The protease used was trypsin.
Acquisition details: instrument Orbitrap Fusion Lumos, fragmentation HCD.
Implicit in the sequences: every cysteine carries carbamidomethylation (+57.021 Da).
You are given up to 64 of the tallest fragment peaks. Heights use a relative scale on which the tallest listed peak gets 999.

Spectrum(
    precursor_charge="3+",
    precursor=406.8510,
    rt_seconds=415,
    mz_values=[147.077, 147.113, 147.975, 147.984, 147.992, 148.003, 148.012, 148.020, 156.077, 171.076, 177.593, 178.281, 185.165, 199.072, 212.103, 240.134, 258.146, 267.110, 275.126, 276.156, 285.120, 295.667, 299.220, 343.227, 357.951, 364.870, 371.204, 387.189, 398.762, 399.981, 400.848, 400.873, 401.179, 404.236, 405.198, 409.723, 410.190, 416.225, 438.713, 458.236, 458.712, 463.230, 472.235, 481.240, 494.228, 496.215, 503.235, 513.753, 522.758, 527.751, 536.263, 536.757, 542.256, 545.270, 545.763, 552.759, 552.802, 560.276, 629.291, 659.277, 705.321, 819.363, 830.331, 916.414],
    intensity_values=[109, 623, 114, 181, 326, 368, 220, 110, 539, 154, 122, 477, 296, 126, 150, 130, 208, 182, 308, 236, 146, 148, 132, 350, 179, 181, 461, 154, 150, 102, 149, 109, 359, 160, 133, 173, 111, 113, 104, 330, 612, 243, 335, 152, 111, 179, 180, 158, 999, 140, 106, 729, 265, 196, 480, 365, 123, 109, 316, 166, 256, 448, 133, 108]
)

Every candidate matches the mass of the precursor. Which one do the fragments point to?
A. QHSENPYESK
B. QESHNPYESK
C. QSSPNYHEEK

C

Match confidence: 99%
Peak labels: 147.113 is y1, 199.072 is b2-17, 258.146 is y2-18, 276.156 is y2, 285.120 is b3-18, 387.189 is y3-18, 400.848 is parent-18(3+), 401.179 is parent-17(3+), 405.198 is y3, 410.190 is y6(2+), 458.712 is y7(2+), 496.215 is b5-18, 542.256 is y4, 659.277 is b6-18, 705.321 is y5, 819.363 is y6, 916.414 is y7